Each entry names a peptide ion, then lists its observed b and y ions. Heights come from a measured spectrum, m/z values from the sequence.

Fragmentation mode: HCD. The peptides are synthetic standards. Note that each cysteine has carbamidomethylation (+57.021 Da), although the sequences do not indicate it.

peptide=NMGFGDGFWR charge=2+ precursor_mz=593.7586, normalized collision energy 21
175.119[3] [y1]
246.091[44] [b2]
303.112[20] [b3]
361.198[3] [y2]
450.181[10] [b4]
536.737[8] [y9++]
565.288[12] [y4]
680.315[5] [y5]
737.337[45] [y6]
884.405[25] [y7]
941.426[100] [y8]

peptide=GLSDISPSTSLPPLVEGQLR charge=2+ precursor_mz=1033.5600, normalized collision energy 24
171.113[3] [b2]
373.172[9] [b4]
473.283[6] [y4]
486.256[9] [b5]
573.288[18] [b6]
602.326[6] [y5]
701.394[4] [y6]
747.420[9] [y14++]
790.936[8] [y15++]
858.420[3] [b9]
911.531[5] [y8]
945.452[9] [b10]
1008.584[100] [y9]
1058.536[16] [b11]
1121.668[9] [y10]
1208.700[9] [y11]
1309.747[4] [y12]
1365.726[3] [b14]
1464.794[2] [b15]
1493.832[47] [y14]
1580.864[18] [y15]

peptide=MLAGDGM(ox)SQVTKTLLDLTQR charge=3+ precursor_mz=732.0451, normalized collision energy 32
175.119[6] [y1]
245.132[48] [b2]
303.178[14] [y2]
316.169[11] [b3]
373.190[1] [b4]
404.225[7] [y3]
488.217[3] [b5]
517.309[26] [y4]
544.327[2] [y9++]
594.851[4] [y10++]
632.336[19] [y5]
644.385[3] [y11++]
708.414[1] [y12++]
745.420[25] [y6]
751.930[9] [y13++]
825.448[3] [y14++]
853.959[42] [y15++]
858.504[10] [y7]
911.472[9] [y16++]
939.983[42] [y17++]
959.552[23] [y8]
975.502[100] [y18++]
1032.044[15] [y19++]
1087.647[7] [y9]
1188.695[20] [y10]
1287.763[7] [y11]
1415.822[1] [y12]

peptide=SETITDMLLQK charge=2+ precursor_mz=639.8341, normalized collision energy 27
147.113[6] [y1]
217.082[38] [b2]
275.171[9] [y2]
318.130[32] [b3]
388.255[11] [y3]
424.731[1] [y7++]
431.214[4] [b4]
481.273[1] [y8++]
501.340[6] [y4]
531.797[3] [y9++]
532.261[2] [b5]
596.318[1] [y10++]
632.380[11] [y5]
647.288[1] [b6]
747.407[23] [y6]
778.329[1] [b7]
848.455[100] [y7]
891.413[2] [b8]
961.539[30] [y8]
1004.497[1] [b9]
1062.586[54] [y9]

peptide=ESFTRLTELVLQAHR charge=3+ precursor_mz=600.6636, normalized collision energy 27
175.119[10] [y1]
192.111[1] [y3++]
217.082[4] [b2]
256.140[5] [y4++]
312.178[12] [y2]
312.682[28] [y5++]
362.217[12] [y6++]
383.215[35] [y3]
418.219[1] [b7++]
418.759[10] [y7++]
482.740[14] [b8++]
511.274[73] [y4]
533.804[1] [y9++]
539.282[30] [b9++]
588.817[14] [b10++]
624.358[100] [y5]
645.359[4] [b11++]
718.920[6] [y12++]
723.426[34] [y6]
792.454[20] [y13++]
813.436[4] [b14++]
835.431[5] [b7]
835.970[10] [y14++]
964.473[31] [b8]
1077.557[36] [b9]
1176.626[24] [b10]
1289.710[4] [b11]